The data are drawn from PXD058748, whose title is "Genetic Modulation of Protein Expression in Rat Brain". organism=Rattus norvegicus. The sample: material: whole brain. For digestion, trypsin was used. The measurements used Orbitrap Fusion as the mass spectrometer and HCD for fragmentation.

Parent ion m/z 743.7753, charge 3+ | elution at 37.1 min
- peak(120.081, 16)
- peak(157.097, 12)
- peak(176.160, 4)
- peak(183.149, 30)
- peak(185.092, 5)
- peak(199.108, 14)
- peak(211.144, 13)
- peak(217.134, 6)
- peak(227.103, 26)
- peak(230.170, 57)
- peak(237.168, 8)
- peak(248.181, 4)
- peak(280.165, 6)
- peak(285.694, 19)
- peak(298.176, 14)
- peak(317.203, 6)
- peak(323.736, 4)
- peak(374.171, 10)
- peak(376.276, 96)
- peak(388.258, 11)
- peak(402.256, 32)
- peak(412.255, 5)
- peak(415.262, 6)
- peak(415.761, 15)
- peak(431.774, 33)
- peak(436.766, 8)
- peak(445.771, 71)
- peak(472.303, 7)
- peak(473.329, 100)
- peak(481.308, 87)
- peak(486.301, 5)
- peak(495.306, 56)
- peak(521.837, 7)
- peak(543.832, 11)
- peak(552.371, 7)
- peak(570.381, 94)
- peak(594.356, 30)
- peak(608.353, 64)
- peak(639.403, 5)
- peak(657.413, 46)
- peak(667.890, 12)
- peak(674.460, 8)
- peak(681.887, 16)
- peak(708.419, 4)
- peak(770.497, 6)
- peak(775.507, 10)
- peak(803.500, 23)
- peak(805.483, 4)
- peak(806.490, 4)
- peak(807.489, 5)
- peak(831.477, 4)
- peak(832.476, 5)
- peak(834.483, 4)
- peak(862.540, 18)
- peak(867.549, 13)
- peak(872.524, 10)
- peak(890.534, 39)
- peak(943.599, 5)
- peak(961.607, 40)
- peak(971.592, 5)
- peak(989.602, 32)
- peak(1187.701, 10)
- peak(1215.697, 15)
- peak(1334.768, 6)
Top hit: [TMT6plex]-SK[TMT6plex]ESVPEFPLSPPK[TMT6plex] [high]
Modified residues: a TMT 6/10/11-plex tag on the N-terminus, a TMT 6/10/11-plex tag on K2 and a TMT 6/10/11-plex tag on K14 | Formula: C95[13C]12H172N19[15N]3O28 | Error: +0.7 ppm | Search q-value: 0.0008 | Precursor neutral mass: 2228.304 Da
Marked peaks:
* 120.081 = imm. F
* 157.097 = int SP-CO
* 183.149 = int PL-CO
* 185.092 = int SP
* 199.108 = int PE-CO
* 211.144 = int PL
* 227.103 = int PE
* 230.170 = whole tag
* 237.168 = y2 2+
* 280.165 = int PLS-H2O
* 285.694 = y3 2+
* 298.176 = int PLS
* 317.203 = b1
* 374.171 = int PEF
* 376.276 = y1
* 402.256 = b3 2+
* 436.766 = b4-H2O 2+
* 445.771 = b4 2+
* 473.329 = y2
* 486.301 = b5-H2O 2+
* 495.306 = b5 2+
* 543.832 = b6 2+
* 552.371 = y3-H2O
* 570.381 = y3
* 608.353 = b7 2+
* 639.403 = y4-H2O
* 657.413 = y4
* 674.460 = b2
* 681.887 = b8 2+
* 770.497 = y5
* 775.507 = a3
* 803.500 = b3
* 862.540 = a4
* 867.549 = y6
* 872.524 = b4-H2O
* 890.534 = b4
* 961.607 = a5
* 971.592 = b5-H2O
* 989.602 = b5
* 1187.701 = a7
* 1215.697 = b7